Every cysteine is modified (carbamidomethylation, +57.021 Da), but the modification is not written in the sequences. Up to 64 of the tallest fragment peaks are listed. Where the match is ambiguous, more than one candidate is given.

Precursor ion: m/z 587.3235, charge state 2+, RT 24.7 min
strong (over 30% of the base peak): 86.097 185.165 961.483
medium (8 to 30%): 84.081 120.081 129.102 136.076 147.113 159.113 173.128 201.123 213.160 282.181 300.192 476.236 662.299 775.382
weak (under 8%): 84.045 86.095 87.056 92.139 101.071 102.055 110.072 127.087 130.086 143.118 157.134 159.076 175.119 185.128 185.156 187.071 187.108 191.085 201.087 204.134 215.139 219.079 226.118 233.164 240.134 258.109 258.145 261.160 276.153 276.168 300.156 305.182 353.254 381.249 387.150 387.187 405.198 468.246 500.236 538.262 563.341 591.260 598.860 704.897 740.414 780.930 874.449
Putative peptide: VISVIADAEEK - almost certain, 99%
Modified residues: none
Monoisotopic mass: 1172.6289 Da
Error: +3.0 ppm
Intensity explained: 80%
Protein: Transcription termination/antitermination protein NusA (nusA, C7GDL0)
Taxon: Roseburia intestinalis
Precursor neutral mass: 1172.632 Da
Interpreted peaks:
mz,ion
147.113,y1
276.153,y2
405.198,y3
476.236,y4
591.260,y5
662.299,y6
775.382,y7
874.449,y8
961.483,y9
213.160,b2
300.192,b3
129.102,y1-H2O
130.086,y1-NH3
258.145,y2-H2O
387.187,y3-H2O
282.181,b3-H2O
381.249,b4-H2O
185.165,a2
157.134,internal IA-CO
159.076,internal AD-CO
159.113,internal SV-CO
173.128,internal IS-CO
185.128,internal IA
187.071,internal AD
187.108,internal SV
201.087,internal AE
201.123,internal IS
258.109,internal ADA
300.156,internal IAD
387.150,internal ADAE
84.045,immonium E-H2O
84.081,immonium K-NH3
86.097,immonium L/I
102.055,immonium E

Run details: Source species: Roseburia intestinalis L1-82. The sample: strain: L1-82; genome: PRJNA30005; medium: YCFA with 0.5% acetylated galactoglucomannan; time: mid-exponential phase. Proteins were subjected to digestion with trypsin. Which instrument and fragmentation? Q Exactive and HCD.